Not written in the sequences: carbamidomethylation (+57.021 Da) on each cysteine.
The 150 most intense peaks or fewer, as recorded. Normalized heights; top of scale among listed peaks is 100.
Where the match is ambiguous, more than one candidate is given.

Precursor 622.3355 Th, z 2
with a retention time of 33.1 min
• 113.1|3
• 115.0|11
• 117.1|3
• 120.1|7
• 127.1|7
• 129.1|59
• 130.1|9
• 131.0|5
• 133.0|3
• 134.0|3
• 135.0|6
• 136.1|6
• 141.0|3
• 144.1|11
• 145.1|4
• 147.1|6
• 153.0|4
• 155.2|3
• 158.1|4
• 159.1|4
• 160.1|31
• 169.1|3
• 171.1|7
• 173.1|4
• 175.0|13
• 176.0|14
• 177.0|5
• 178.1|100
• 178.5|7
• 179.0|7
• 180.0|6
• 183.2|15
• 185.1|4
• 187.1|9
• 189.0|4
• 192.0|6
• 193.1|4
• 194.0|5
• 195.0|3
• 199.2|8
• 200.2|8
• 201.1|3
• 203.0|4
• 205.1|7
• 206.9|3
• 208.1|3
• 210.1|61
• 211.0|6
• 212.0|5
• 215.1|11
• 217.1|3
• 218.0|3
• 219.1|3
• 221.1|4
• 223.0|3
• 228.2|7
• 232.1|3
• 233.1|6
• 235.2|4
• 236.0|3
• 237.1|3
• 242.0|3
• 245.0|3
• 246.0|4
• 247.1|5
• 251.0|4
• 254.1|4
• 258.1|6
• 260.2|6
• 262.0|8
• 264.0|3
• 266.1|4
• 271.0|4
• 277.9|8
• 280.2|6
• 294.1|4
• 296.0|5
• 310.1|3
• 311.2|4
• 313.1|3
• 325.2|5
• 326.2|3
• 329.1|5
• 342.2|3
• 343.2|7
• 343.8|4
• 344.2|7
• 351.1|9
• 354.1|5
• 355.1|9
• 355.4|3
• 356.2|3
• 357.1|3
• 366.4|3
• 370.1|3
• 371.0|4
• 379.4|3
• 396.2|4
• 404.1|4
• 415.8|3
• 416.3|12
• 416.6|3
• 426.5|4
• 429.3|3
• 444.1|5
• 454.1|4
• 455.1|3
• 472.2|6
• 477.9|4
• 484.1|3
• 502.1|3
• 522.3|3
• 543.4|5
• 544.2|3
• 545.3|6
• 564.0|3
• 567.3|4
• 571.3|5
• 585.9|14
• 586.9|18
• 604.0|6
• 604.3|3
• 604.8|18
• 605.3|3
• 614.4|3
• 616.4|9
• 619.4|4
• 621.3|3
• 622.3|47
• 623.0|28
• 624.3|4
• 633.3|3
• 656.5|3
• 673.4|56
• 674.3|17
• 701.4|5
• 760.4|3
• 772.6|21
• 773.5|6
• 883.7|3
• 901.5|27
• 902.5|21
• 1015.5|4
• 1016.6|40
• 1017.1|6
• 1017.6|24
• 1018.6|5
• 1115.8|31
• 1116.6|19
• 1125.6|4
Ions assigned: y1 (175.0), a2 (200.2), b2-H2O (210.1), y2-NH3 (215.1), b2 (228.2), y2 (232.1), b3-H2O (325.2), b3 (343.2), y4 (416.3), b4 (472.2), y5 (545.3), b5 (571.3), y6 (616.4), y7 (673.4), y7+i (674.3), y8 (772.6), y8+i (773.5), y9 (901.5), y10 (1016.6), y11 (1115.8), y11+i (1116.6)
Peptide matches: {"KVDEVGAEALGR": "very strong, 99%"}
Modifications: none
Molecular formula: C52H90N16O19
Calculated mass: 1242.6568 Da
Backbone bonds with an ion: 10 of 11
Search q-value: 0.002
Neutral mass: 1242.656 Da
Order not fixed by the main ion series: A9-L10

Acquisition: Digest: trypsin. MS/MS fragmentation: HCD. Fragment tolerance: 0.5 m/z.